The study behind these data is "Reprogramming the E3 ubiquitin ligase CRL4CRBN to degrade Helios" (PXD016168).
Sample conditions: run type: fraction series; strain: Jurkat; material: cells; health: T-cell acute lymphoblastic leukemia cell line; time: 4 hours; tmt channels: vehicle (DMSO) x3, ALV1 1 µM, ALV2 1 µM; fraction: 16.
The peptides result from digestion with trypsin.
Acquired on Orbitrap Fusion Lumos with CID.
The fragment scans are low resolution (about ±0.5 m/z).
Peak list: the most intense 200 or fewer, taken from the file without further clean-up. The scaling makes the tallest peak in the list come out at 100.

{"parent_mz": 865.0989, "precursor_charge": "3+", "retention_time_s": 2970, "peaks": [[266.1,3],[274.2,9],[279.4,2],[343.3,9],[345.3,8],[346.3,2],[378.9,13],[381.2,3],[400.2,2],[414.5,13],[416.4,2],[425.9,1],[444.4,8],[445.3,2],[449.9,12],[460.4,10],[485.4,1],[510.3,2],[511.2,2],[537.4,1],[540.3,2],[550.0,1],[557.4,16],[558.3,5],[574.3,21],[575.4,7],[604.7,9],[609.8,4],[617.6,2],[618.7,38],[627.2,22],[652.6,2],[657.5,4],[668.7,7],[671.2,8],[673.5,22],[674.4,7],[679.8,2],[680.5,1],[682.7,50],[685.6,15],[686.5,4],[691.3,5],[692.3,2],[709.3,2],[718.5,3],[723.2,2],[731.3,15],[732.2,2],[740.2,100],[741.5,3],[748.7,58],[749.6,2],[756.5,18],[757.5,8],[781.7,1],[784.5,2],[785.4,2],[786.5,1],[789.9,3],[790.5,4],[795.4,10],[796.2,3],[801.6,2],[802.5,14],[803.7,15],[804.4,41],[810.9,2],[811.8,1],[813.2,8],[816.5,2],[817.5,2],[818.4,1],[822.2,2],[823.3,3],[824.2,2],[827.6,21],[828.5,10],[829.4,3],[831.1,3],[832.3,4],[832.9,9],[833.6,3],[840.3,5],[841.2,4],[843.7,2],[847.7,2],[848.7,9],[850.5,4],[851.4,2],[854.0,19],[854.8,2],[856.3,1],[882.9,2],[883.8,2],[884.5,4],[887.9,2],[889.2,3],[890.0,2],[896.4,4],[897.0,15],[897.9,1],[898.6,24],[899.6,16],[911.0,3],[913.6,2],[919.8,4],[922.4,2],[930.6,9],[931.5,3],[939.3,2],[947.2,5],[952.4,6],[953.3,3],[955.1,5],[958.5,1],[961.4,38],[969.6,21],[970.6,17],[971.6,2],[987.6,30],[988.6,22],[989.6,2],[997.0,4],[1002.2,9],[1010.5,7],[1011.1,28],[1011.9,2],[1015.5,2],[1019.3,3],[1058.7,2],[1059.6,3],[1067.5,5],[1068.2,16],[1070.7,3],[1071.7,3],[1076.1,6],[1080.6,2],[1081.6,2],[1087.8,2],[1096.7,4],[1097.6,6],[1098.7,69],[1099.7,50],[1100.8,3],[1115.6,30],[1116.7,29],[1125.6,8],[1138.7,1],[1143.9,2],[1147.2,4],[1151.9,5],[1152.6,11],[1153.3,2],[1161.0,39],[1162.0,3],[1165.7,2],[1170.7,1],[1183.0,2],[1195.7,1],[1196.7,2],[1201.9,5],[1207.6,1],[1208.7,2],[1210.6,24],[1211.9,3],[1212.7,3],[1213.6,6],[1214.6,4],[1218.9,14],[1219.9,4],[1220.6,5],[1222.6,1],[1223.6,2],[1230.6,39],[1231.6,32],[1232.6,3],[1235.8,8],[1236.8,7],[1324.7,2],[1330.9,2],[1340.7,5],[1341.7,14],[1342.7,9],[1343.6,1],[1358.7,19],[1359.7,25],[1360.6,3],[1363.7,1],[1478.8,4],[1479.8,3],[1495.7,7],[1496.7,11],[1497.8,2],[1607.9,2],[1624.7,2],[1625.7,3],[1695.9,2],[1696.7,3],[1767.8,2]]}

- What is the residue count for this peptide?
  The peptide is 22 residues long.

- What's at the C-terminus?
  Arginine, R.

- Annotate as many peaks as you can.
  {"740.2": "b12^2+", "1098.7": "b9", "748.7": "y13^2+", "1099.7": "b9 isotope", "682.7": "b11^2+", "1161.0": "b20^2+", "1230.6": "y11", "961.4": "b16^2+", "618.7": "b10^2+", "1231.6": "y11 isotope", "987.6": "y9", "1115.6": "y10", "898.6": "b7", "988.6": "y9 isotope", "673.5": "y6", "574.3": "y5", "969.6": "b8", "827.6": "b6", "1358.7": "y12", "756.5": "b5", "970.6": "b8 isotope", "557.4": "b3 or y5-17", "899.6": "b7 isotope", "685.6": "b4", "1341.7": "y12-17", "802.5": "y7", "378.9": "b5^2+", "414.5": "b6^2+", "449.9": "b7^2+", "460.4": "y4", "828.5": "b6 isotope", "1342.7": "y12-17 isotope", "274.2": "y2", "832.9": "b14^2+", "343.3": "b4^2+", "930.6": "y8", "848.7": "y15^2+", "757.5": "b5 isotope", "345.3": "b1", "444.4": "b2", "1235.8": "b10", "575.4": "y5 isotope", "674.4": "y6 isotope", "1495.7": "y13", "1236.8": "b10 isotope", "1097.6": "y10-18", "1213.6": "y11-17", "1340.7": "y12-18", "955.1": "y18^2+", "686.5": "b4 isotope", "1214.6": "y11-17 isotope", "1478.8": "b12", "931.5": "y8 isotope", "1479.8": "b12 isotope", "1696.7": "y15 isotope", "913.6": "y8-17", "445.3": "b2 isotope", "1695.9": "y15", "784.5": "y7-18"}

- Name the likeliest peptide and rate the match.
  [TMT6plex]-DVLQAAAAEHQDQGQEVNGEVR
P(correct): 0.99
Other possibilities: none found

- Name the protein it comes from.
  Golgin subfamily A member 3 (GOLGA3, Q08378), residues 363 to 384.

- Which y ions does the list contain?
  y2, y4, y5, y6, y7, y8, y9, y10, y11, y12, y13, y15 and y18.